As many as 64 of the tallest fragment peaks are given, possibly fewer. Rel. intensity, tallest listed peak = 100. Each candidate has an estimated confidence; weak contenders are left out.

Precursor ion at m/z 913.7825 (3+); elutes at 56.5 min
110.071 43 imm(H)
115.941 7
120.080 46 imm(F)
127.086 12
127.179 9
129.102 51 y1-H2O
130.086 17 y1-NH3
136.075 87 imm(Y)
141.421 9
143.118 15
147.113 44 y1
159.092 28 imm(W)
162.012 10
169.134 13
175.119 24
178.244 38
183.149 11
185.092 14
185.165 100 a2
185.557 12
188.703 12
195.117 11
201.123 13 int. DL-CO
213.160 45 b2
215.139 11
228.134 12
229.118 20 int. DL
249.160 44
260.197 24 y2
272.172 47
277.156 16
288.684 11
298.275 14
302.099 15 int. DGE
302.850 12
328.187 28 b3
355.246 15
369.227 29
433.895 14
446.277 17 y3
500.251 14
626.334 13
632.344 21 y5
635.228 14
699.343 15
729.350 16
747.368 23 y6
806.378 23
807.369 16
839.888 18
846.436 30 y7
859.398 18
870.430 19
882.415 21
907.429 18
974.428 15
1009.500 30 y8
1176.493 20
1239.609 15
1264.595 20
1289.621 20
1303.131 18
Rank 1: LVDLDFNFHTDAIQTYVDGEWLK (confidence 90%)
Monoisotopic mass: 2738.3228 Da; Error: +1.0 ppm; Cleavages seen: 9 of 22; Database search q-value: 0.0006; Observed mass: 2738.326 Da; Stretches of unproven order: L1-V2, L4-T15, G19-E20

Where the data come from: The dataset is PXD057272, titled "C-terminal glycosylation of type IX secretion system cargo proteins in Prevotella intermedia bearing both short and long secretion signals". Derived from Prevotella intermedia ATCC 25611 = DSM 20706. Experimental condition: strain: ATCC 25611; medium: brain-heart infusion and tryptic soy broth with hemin, vitamin K and cysteine; time: 24 h growth. Digestion was done with trypsin. Acquisition was done on Orbitrap Fusion Lumos.